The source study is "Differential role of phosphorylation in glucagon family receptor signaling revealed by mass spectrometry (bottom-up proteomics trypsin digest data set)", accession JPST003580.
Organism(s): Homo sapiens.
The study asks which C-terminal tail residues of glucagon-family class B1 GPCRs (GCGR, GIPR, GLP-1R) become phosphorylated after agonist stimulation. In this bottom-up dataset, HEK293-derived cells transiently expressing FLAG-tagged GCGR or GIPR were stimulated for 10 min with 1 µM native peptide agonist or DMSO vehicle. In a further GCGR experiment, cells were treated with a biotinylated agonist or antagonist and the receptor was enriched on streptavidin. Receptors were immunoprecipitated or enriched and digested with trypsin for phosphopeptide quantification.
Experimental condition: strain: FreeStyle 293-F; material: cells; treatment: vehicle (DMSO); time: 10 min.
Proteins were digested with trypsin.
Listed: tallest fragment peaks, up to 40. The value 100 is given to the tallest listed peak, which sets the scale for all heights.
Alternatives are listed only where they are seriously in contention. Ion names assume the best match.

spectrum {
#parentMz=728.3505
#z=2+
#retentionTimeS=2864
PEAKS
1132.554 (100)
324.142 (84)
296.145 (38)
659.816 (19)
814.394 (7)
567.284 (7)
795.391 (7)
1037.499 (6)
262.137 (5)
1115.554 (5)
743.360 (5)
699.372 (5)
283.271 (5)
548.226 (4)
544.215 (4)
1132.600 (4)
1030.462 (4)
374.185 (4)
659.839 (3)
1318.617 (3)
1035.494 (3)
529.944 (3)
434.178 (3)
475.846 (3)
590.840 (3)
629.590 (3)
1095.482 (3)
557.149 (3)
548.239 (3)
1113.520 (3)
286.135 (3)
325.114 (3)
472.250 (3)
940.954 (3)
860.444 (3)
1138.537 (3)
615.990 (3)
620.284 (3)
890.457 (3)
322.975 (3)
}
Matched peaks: 1132.554 y10 | 324.142 b2 | 296.145 a2 | 659.816 y11^2+ | 795.391 b6 | 262.137 y2 | 743.360 y7-17 | 699.372 internal PFQVIN | 548.226 y5 | 1318.617 y11 | 1035.494 y9 | 434.178 y4 | 472.250 internal PFQV | 890.457 b7-18
Hits:
1) HWPFQVINDGDK [very high]
Mods: none; Elemental formula: C67H94N18O19; Precursor error: -5.4 ppm; Explained intensity: 75%; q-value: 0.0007; Source protein: Heat shock 70 kDa protein 1A (HSPA1A, P0DMV8); Protein positions: 89-100; Precursor neutral mass: 1454.686 Da; Stretches of unproven order: F4-V6, D9-G10, D11-K12